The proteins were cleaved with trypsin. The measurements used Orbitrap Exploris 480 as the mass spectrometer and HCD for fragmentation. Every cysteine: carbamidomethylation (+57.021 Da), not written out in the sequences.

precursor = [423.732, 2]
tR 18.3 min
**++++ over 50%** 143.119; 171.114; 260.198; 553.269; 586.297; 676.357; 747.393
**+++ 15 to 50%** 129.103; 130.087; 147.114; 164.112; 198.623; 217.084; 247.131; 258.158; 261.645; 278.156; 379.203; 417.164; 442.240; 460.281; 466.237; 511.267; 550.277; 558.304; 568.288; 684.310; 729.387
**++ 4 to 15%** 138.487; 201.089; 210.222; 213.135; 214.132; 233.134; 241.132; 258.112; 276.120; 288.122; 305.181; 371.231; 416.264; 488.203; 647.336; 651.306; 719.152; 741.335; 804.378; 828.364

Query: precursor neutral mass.
Result 845.449 Da; calc: (m/z − 1.00728) × 2.

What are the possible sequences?
VASEAEIK, probability 0.95

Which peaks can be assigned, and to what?
129.103 → y1-H2O
130.087 → y1-NH3
143.119 → a2
147.114 → y1
171.114 → b2
201.089 → int. EA
217.084 → int. SE
260.198 → y2
288.122 → int. ASE
371.231 → y3-H2O
417.164 → int. SEAE
460.281 → y4
676.357 → y6
729.387 → y7-H2O
747.393 → y7